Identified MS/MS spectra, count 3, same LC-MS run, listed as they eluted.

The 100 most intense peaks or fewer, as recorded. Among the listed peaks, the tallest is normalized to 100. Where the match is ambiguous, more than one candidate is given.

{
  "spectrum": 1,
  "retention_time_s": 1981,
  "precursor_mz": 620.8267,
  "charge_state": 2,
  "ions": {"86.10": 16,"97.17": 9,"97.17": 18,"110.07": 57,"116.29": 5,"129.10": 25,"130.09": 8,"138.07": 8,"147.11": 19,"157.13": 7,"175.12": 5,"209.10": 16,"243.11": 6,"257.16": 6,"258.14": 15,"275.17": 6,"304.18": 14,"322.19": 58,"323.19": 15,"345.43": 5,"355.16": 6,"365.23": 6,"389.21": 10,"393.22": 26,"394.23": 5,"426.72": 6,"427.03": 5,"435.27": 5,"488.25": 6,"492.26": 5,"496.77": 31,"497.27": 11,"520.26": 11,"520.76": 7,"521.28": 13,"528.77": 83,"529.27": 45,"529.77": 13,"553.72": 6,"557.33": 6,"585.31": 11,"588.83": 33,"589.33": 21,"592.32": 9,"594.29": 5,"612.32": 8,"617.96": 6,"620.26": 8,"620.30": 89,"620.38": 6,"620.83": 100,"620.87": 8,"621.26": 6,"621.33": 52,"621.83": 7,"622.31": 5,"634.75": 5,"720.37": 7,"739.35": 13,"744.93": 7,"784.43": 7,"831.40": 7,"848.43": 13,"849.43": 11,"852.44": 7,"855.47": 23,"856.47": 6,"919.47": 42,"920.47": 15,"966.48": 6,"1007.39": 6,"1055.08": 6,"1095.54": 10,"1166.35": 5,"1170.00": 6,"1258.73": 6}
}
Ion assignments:
mz,ion
147.11,y1
275.17,y2
389.21,y3
720.37,y6
848.43,y7
919.47,y8
528.77,y9^2
585.31,y10^2
322.19,b3
393.22,b4
521.28,b5
592.32,b6
739.35,b7
852.44,b8
426.72,b8^2
966.48,b9
129.10,y1-H2O
130.09,y1-NH3
257.16,y2-H2O
258.14,y2-NH3
784.43,y7-CH4SO
831.40,y7-NH3
855.47,y8-CH4SO
496.77,y9-CH4SO^2
520.26,y9-NH3^2
304.18,b3-H2O
157.13,a2
365.23,a4
588.83,p-CH4SO^2
612.32,p-NH3^2
620.83,p^2
209.10,int(HA)
243.11,int(NQ)
86.10,L/I immonium
110.07,H immonium
323.19,b3+i
394.23,b4+i
497.27,y9-CH4SO^2+i
520.76,y9-NH3^2+i
529.27,y9^2+i
529.77,y9^2+2i
589.33,p-CH4SO^2+i
621.33,p^2+i
621.83,p^2+2i
849.43,y7+i
856.47,y8-CH4SO+i
920.47,y8+i
Proposed sequence: ALHAQAM[Oxidation]INQK (99%)
Matched intensity: 77%
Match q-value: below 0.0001
Residues whose order the peaks leave open: none

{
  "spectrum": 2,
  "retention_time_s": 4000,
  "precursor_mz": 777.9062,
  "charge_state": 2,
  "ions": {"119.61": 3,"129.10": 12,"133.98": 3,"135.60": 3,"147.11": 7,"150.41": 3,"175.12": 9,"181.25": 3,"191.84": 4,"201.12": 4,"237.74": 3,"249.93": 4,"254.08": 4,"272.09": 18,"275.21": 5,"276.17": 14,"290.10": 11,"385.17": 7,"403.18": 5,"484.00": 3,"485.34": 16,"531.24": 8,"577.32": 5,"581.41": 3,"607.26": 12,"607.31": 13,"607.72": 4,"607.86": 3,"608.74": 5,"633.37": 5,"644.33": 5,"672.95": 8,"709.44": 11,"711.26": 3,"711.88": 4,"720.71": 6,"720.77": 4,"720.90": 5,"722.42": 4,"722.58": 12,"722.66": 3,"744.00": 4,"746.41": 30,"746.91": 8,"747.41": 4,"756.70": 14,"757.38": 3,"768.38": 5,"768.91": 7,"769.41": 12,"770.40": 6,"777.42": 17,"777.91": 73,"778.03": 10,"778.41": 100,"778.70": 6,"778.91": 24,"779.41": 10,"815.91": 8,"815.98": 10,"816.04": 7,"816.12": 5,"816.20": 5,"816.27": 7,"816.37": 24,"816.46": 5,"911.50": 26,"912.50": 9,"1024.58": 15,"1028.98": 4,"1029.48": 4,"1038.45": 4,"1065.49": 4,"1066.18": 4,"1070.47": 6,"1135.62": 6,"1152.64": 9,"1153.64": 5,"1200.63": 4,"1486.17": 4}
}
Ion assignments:
mz,ion
147.11,y1
275.21,y2
485.34,y4
709.44,y6
911.50,y8
1024.58,y9
1152.64,y10
633.37,y11^2
290.10,b3
403.18,b4
531.24,b5
644.33,b6
1070.47,b10
129.10,y1-H2O
1135.62,y10-NH3
711.88,y13-NH3^2
272.09,b3-H2O
385.17,b4-H2O
768.91,p-H2O^2
777.91,p^2
778.41,p^2+i
778.91,p^2+2i
912.50,y8+i
1153.64,y10+i
Proposed sequence: DSSLQLSDSHPLKK (99%)
Matched intensity: 51%
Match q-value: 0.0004
Residues whose order the peaks leave open: D1-S3, S7-D8, S9-H10, P11-L12

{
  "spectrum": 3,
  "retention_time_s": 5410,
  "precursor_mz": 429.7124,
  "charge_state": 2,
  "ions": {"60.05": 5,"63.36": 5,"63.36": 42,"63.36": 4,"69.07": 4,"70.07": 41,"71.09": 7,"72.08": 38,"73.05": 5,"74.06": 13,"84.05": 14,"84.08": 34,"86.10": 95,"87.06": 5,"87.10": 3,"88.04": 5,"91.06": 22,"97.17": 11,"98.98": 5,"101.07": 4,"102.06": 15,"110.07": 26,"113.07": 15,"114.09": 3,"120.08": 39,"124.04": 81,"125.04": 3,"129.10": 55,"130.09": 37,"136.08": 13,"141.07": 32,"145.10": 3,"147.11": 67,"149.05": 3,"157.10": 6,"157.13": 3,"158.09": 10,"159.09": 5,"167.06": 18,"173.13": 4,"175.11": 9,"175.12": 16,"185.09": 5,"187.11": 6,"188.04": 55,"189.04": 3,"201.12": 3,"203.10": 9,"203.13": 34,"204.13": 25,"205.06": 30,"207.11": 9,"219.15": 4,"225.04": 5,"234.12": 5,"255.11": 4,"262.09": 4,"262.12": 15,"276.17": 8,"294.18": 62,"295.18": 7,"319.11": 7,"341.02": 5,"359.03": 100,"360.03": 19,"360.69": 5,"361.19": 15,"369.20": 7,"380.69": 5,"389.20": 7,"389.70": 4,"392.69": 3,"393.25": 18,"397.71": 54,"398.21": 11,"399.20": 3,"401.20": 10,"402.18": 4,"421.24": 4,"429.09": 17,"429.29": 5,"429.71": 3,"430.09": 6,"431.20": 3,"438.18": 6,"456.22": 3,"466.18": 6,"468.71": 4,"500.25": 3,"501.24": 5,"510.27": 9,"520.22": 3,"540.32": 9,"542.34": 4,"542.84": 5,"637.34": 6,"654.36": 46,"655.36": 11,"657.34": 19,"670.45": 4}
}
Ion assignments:
mz,ion
147.11,y1
294.18,y2
393.25,y3
540.32,y4
654.36,y5
401.20,y6^2
205.06,b2
319.11,b3
466.18,b4
129.10,y1-H2O
130.09,y1-NH3
276.17,y2-H2O
637.34,y5-NH3
369.20,y6-CH4SO^2
392.69,y6-NH3^2
141.07,b2-CH4SO
255.11,b3-CH4SO
402.18,b4-CH4SO
501.24,b5-CH4SO
438.18,a4
397.71,p-CH4SO^2
429.71,p^2
361.19,int(NFV)
72.08,V immonium
84.08,K-NH3 immonium
87.06,N immonium
120.08,F immonium
295.18,y2+i
398.21,p-CH4SO^2+i
655.36,y5+i
Proposed sequence: GM[Oxidation]NFVFK (99%)
Matched intensity: 41%
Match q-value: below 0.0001
Residues whose order the peaks leave open: none

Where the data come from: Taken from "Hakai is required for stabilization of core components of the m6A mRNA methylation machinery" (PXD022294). Organism(s): Drosophila melanogaster. Sample conditions: strain: S2R+; material: cells; genotype: control knockdown (lacZ dsRNA). Proteins were proteolysed with trypsin. The peptide ions were fragmented by HCD; the mass spectrometer was Q Exactive Plus.